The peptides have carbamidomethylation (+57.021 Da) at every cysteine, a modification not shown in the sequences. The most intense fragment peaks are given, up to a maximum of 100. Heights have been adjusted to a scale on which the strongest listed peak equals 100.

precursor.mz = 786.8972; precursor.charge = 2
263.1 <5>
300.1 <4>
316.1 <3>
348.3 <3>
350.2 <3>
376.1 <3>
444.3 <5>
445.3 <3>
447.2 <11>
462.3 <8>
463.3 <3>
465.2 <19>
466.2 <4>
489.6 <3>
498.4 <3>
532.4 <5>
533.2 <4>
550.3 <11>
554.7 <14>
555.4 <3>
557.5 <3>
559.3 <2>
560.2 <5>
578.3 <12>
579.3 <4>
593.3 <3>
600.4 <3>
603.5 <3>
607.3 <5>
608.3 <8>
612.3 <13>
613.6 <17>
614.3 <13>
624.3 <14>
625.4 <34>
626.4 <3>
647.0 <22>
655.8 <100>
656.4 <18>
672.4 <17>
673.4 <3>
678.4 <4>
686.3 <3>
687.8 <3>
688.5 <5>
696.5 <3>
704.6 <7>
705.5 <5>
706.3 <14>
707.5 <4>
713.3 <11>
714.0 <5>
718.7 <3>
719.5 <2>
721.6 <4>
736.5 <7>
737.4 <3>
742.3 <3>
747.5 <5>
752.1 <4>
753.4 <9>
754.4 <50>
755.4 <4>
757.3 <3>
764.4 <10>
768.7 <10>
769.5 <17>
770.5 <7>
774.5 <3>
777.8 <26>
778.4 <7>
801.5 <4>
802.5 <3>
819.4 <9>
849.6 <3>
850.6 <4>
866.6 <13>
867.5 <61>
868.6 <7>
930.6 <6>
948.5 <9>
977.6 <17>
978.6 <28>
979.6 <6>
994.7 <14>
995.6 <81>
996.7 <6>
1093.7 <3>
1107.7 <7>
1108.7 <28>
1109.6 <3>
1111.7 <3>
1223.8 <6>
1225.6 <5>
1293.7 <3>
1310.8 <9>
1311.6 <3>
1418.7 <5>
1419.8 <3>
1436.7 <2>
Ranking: {"FDSDIQLEYNGK[Label:13C(6)15N(2)]K[Label:13C(6)15N(2)]": "secure"}
Modifications: a heavy SILAC label on K12 and a heavy SILAC label on K13
Mass error: -0.2 ppm
Cleavages seen: 11 of 12
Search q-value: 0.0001
Precursor neutral mass: 1571.780 Da
Order not shown by the fragments: G11-K12
Peak assignments: y11++ at 655.8; y8 at 995.6; y7 at 867.5; y6 at 754.4; y5 at 625.4; y9 at 1108.7; y8-NH3 at 978.6; precursor-H2O++ at 777.8; y11-H2O++ at 647.0; b4 at 465.2; y8-H2O at 977.6; b6 at 706.3; y9++ at 554.7; y10++ at 612.3; b5 at 578.3; y12++ at 713.3; a5 at 550.3; b4-H2O at 447.2; b7 at 819.4; b8 at 948.5; y11 at 1310.8; y4 at 462.3; y7 M+1 at 868.6; y6-H2O at 736.5; y8 M+1 at 996.7; y10 at 1223.8; y8-NH3 M+1 at 979.6; b12 at 1418.7; y4-H2O at 444.3; b2 at 263.1; b10 at 1225.6; b5-H2O at 560.2; b5 M+1 at 579.3; y6 M+1 at 755.4; b4 M+1 at 466.2; y7-H2O at 849.6; y9 M+1 at 1109.6; y11-NH3 at 1293.7; b12 M+1 at 1419.8; y11 M+1 at 1311.6; y3 at 348.3; y4 M+1 at 463.3; y5 M+1 at 626.4; b3 at 350.2

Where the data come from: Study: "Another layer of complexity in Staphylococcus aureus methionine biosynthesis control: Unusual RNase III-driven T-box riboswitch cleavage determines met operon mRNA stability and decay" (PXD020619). Sample: Staphylococcus aureus subsp. aureus str. Newman. Digestion was done with trypsin. Fragment ions were generated by CID. MS2 resolution: low (0.5 m/z tolerance).